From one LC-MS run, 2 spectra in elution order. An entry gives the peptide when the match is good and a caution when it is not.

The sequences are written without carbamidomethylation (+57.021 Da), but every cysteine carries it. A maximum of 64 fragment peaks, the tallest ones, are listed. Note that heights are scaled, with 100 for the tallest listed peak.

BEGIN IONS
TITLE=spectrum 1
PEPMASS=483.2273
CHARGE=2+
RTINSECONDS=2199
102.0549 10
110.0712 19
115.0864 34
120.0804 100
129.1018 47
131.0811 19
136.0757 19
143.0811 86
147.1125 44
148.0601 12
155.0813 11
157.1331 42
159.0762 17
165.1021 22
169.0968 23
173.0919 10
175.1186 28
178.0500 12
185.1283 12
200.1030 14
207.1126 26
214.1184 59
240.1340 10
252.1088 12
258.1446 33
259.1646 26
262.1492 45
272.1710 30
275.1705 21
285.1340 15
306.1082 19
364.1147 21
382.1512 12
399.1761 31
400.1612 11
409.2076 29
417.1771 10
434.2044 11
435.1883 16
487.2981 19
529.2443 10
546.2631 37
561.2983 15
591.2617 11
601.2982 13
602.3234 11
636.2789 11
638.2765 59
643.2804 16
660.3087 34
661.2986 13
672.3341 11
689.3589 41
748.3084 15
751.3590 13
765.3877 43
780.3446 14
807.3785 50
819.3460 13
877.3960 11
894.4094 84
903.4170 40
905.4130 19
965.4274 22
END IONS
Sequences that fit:
#1 ASFNHFDK, probability 0.95
Monoisotopic mass: 964.4403 Da | Bonds covered: 6 of 7 | Order taken from the database: F6-D7
Fragment matches: 110.0712 Imm-H, 120.0804 Imm-F, 129.1018 y1-H2O, 131.0811 a2, 147.1125 y1, 159.0762 b2, 399.1761 internal FNH, 400.1612 internal HFD, 409.2076 y3, 529.2443 y4-NH3, 546.2631 y4, 643.2804 y5-NH3, 660.3087 y5, 807.3785 y6, 819.3460 b7, 894.4094 y7

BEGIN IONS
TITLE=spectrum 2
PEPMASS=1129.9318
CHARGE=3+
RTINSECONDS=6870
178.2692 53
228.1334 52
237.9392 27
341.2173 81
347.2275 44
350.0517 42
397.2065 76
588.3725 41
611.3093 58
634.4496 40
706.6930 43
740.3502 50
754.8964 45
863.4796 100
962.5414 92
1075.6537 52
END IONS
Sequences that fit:
#1 NILIATGSEVTPFPGIEVDEETIVSSTGALSLK, probability 0.60
Fragment matches: 228.1334 b2, 341.2173 b3, 347.2275 y3, 397.2065 internal PGIE, 588.3725 y6, 863.4796 y9, 962.5414 y10

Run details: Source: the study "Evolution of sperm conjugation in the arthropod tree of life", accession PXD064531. Experimental condition: organism: Cuerna striata; material: spermatostyles (pooled from several males); extract: SDS-PAGE gel slice, in-gel tryptic digest; fraction: gel slice 2. Digested with trypsin. Spectra were acquired on Orbitrap Fusion Lumos.